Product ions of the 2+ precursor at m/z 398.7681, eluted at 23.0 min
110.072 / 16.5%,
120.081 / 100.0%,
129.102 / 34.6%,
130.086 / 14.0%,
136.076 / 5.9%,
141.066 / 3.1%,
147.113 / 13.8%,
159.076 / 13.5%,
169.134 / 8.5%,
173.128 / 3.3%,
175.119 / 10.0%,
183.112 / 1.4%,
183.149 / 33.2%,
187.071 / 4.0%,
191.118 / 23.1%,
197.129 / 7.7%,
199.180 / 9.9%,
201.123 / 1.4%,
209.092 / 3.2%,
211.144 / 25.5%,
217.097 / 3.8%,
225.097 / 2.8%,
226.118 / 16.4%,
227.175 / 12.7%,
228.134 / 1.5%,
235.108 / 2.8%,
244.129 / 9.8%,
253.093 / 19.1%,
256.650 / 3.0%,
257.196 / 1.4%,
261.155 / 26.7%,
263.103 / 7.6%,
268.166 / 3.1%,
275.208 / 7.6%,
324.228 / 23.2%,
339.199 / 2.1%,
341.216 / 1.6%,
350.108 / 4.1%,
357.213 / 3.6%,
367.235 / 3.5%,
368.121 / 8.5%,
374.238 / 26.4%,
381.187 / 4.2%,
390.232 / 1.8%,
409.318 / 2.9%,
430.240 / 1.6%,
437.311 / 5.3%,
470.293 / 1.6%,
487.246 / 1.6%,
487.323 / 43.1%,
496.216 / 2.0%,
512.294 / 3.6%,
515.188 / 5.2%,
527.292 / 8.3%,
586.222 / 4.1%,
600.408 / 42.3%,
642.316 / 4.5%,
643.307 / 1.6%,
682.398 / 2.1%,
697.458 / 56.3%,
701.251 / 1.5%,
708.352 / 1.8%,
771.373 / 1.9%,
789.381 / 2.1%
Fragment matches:
* 147.113 = y1 +K
* 261.155 = y2 +N
* 374.238 = y3 +L
* 487.323 = y4 +L
* 600.408 = y5 +L
* 697.458 = y6 +P
* 197.129 = b2 +VP
* 129.102 = y1-H2O
* 130.086 = y1-NH3
* 244.129 = y2-NH3
* 357.213 = y3-NH3
* 470.293 = y4-NH3
* 169.134 = a2
* 324.228 = int PLL
* 341.216 = int LLN
* 437.311 = int PLLL
Candidate: VPLLLNK, probability 0.99
Modifications: none
Calculated monoisotopic mass: 795.5218 Da
Error: -0.2 ppm
Matched intensity: 44%
Cleavages seen: 6 of 6
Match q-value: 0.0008
Measured neutral mass: 795.522 Da
Stretches of unproven order: none

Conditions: The sample is from Apis mellifera. Digestion enzyme: trypsin. Source instrument: Q Exactive.